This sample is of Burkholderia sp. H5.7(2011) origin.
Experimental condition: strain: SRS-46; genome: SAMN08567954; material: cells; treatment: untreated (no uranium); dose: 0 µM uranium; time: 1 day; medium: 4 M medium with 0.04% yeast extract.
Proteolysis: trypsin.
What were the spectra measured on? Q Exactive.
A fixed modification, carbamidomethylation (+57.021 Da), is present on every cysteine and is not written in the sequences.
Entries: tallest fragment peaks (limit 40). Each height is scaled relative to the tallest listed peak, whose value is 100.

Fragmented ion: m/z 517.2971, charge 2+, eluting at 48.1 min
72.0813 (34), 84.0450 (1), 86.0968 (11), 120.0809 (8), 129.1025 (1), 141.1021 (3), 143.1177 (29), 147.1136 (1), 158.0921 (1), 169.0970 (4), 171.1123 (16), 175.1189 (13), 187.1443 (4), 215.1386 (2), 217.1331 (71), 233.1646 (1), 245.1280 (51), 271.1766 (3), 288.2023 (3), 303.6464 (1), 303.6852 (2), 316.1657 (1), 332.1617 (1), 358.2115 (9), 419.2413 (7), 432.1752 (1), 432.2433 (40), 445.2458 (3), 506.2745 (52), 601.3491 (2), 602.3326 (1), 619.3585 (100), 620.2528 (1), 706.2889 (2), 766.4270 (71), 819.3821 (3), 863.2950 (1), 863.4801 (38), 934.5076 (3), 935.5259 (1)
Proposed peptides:
1. VAPFLSMLR, confident
PTMs: none
Molecular formula: C48H80N12O11S
Backbone bonds with an ion: 8 of 8
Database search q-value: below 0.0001
Marked peaks:
- imm. V, 72.0813
- imm. L/I, 86.0968
- imm. F, 120.0809
- internal AP-CO, 141.1021
- a2, 143.1177
- y1-NH3, 158.0921
- internal AP, 169.0970
- b2, 171.1123
- y1, 175.1189
- y4-NH3 2+, 245.1280
- y2-NH3, 271.1766
- y2, 288.2023
- internal APF, 316.1657
- internal LSM, 332.1617
- internal PFL, 358.2115
- y3, 419.2413
- y7 2+, 432.2433
- internal PFLS, 445.2458
- y4, 506.2745
- y5-H2O, 601.3491
- y5-NH3, 602.3326
- y5, 619.3585
- y6, 766.4270
- y7, 863.4801
- y8, 934.5076